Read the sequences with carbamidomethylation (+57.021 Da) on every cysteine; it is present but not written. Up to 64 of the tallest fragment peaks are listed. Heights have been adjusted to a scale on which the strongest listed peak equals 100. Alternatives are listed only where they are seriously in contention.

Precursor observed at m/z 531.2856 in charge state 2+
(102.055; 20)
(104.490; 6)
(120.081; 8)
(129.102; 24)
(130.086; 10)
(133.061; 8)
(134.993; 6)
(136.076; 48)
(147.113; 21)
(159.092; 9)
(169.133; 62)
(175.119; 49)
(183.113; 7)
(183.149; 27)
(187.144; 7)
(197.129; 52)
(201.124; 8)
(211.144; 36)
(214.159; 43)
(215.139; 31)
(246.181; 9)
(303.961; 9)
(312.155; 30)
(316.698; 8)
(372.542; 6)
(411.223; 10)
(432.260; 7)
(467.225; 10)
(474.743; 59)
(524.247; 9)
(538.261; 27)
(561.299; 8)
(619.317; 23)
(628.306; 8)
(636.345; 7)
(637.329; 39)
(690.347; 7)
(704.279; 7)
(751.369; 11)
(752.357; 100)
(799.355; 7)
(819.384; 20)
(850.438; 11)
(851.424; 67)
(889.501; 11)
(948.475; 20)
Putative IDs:
* LPVDVAYQ[Deamidated]R (near certain)
Mods: deamidation on Q8
Formula: C48H76N12O15
Calculated monoisotopic mass: 1060.5553 Da
Share of listed intensity explained: 63%
Backbone bonds with an ion: 7 of 8
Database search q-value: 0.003
Source protein: Plectin (Plec, Q9QXS1)
Residues: 3627-3635
Organism: Mus musculus
Residues the ladder does not order: Y7-Q8
Marked peaks: 136.076 -> immonium Y, 169.133 -> PV-CO internal, 175.119 -> y1, 183.149 -> a2, 197.129 -> PV internal, 211.144 -> b2, 312.155 -> PVD internal, 411.223 -> PVDV internal, 467.225 -> y3, 474.743 -> y8^2+, 538.261 -> y4, 637.329 -> y5, 752.357 -> y6, 851.424 -> y7, 948.475 -> y8

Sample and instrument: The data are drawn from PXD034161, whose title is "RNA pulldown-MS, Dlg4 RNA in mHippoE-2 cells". The sample was sourced from Mus musculus. Experimental condition: strain: mHippoE-2; material: hippocampal cell line lysate; extract: RNA pulldown, streptavidin-agarose, biotin elution. The peptides come from proteins digested with trypsin. Mass spectrometer used: Q Exactive HF.